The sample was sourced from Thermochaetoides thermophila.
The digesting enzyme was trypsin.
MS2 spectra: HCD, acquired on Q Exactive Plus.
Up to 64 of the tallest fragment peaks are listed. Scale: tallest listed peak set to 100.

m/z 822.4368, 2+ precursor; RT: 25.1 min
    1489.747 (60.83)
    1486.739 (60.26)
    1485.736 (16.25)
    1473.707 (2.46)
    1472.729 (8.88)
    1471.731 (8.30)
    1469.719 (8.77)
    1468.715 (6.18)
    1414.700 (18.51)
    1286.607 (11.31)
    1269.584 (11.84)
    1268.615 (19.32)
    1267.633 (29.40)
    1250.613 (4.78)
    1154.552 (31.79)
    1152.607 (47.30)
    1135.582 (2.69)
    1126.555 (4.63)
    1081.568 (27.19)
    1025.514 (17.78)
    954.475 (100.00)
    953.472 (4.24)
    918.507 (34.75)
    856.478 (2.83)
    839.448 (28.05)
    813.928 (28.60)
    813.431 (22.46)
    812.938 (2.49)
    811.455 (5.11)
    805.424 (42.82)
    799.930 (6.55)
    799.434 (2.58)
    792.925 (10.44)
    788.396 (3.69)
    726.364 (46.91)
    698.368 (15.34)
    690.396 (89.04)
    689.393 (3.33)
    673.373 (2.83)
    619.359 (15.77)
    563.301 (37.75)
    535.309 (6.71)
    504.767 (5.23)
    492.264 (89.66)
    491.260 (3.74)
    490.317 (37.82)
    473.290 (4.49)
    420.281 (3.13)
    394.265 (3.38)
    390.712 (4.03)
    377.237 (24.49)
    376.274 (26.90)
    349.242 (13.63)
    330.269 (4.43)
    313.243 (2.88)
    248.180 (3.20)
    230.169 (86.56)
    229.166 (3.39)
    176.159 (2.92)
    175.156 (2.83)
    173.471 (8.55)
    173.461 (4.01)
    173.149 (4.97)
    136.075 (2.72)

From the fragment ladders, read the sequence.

The 2+ precursor ion, m/z 822.4368, has neutral mass 1642.859 Da.

y ladder, starting at 19.018 for water plus a proton, read from the C-terminus:
y1 376.274: +357.256 = K(+229.16)
y2 490.317: +114.043 = N
y3 619.359: +129.042 = E
y4 690.396: +71.037 = A
y5 805.424: +115.028 = D
y6 918.507: +113.083 = L/I
y7 1081.568: +163.061 = Y
y8 1152.607: +71.039 = A
y9 1267.633: +115.026 = D
Gap between the last y ion and the whole peptide (MH+): 376.23 = F with the terminal +229.16

The b series is read from the N-terminus and starts from a proton (1.007):
b1 377.237: +376.230 = F with the terminal +229.16
b2 492.264: +115.027 = D
b3 563.301: +71.037 = A
b4 726.364: +163.063 = Y
b5 839.448: +113.084 = L/I
b6 954.475: +115.027 = D
b7 1025.514: +71.039 = A
b8 1154.552: +129.038 = E
Step from the final b ion to the whole peptide (MH+ - H2O): 471.30 = a gap, perhaps K(+229.16) + N

Match = [TMT6plex]-FDAYLDAENK[TMT6plex], mass (calc.) = 1642.861 Da. The masses do not tell L from I, so that choice is not read from the ladders.

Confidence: very strong
Assignments:
m/z 136.075: imm. Y
m/z 230.169: intact tag
m/z 349.242: a(1)
m/z 376.274: y(1)
m/z 377.237: b(1)
m/z 473.290: y(2)-NH3
m/z 490.317: y(2)
m/z 492.264: b(2)
m/z 535.309: a(3)
m/z 563.301: b(3)
m/z 619.359: y(3)
m/z 673.373: y(4)-NH3
m/z 690.396: y(4)
m/z 698.368: a(4)
m/z 726.364: b(4)
m/z 788.396: y(5)-NH3
m/z 805.424: y(5)
m/z 811.455: a(5)
m/z 813.431: parent-H2O^2
m/z 813.928: parent-NH3^2
m/z 839.448: b(5)
m/z 918.507: y(6)
m/z 954.475: b(6)
m/z 1025.514: b(7)
m/z 1081.568: y(7)
m/z 1126.555: a(8)
m/z 1135.582: y(8)-NH3
m/z 1152.607: y(8)
m/z 1154.552: b(8)
m/z 1267.633: y(9)